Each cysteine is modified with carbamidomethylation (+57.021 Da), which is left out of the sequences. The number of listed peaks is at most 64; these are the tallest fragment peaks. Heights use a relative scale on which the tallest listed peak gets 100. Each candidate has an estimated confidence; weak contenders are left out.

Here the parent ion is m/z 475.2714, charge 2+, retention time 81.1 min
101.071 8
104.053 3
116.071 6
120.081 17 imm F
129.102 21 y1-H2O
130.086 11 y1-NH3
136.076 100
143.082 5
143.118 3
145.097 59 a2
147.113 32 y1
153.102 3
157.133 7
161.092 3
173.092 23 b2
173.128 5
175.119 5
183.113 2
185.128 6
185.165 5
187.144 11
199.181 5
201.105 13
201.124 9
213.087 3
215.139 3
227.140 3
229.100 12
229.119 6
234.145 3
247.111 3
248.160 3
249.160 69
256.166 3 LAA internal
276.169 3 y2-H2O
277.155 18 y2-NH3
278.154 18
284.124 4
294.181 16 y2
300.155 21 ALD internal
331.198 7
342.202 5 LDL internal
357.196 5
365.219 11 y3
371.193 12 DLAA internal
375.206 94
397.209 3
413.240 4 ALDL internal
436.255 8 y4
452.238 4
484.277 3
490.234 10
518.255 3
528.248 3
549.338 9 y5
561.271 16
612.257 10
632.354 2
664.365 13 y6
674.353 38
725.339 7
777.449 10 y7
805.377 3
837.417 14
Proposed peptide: TALDLAAFK (confident, 99%)
Modified residues: none | Formula: C44H72N10O13 | Matched intensity: 35% | Protein: Serine/threonine-protein phosphatase 6 regulatory ankyrin repeat subunit B (ANKRD44, Q8N8A2) | Measured neutral mass: 948.528 Da

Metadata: The sample material stems from Homo sapiens. Recorded for this sample: strain: OSU-CLL; material: cells; treatment: alkyne-tagged analog 19; time: 2 h; extract: click-chemistry biotin azide streptavidin pull-down, tryptic digest. Digested with trypsin. Acquisition details: instrument Orbitrap Fusion Lumos, fragmentation HCD.